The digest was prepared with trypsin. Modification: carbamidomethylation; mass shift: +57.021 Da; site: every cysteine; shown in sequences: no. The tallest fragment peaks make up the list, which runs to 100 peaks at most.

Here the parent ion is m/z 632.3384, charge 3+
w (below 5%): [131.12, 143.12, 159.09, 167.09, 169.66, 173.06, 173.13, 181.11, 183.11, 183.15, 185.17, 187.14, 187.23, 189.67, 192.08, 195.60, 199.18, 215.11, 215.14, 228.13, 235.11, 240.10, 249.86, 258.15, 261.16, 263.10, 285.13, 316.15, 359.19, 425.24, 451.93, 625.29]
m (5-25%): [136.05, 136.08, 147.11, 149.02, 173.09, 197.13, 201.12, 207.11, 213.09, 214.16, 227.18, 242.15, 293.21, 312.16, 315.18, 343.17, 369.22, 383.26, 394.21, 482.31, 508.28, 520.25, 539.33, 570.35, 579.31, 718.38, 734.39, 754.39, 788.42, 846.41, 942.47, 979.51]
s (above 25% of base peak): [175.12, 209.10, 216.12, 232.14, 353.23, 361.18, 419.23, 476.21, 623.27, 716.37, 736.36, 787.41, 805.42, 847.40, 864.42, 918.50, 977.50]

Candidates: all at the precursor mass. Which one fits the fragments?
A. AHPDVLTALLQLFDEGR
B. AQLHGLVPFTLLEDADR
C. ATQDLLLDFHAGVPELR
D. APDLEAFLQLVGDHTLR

A, i.e. AHPDVLTALLQLFDEGR. Count of matched b and y ions: 13 for A, 3 for B, 2 for C and 1 for D.

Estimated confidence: 99%
Fragment assignments: 173.09 -> internal TA; 175.12 -> y1+; 181.11 -> a2+; 187.14 -> internal LT-CO; 197.13 -> internal LT-H2O; 199.18 -> internal LL-CO; 209.10 -> b2+; 213.09 -> internal PD; 214.16 -> internal LQ-CO; 215.11 -> y2-NH3+; 215.14 -> internal LT; 227.18 -> internal LL; 232.14 -> y2+; 235.11 -> internal FD-CO; 242.15 -> internal LQ; 261.16 -> internal LF; 263.10 -> internal FD; 312.16 -> internal PDV; 343.17 -> y3-H2O+; 361.18 -> y3+; 394.21 -> b8-H2O++; 425.24 -> internal PDVL; 476.21 -> y4+; 520.25 -> b5+; 623.27 -> y5+; 716.37 -> b7-H2O+; 734.39 -> b7+; 736.36 -> y6+; 787.41 -> b8-H2O+; 805.42 -> b8+; 846.41 -> y7-H2O+; 847.40 -> y7-NH3+; 864.42 -> y7+; 918.50 -> b9+; 977.50 -> y8+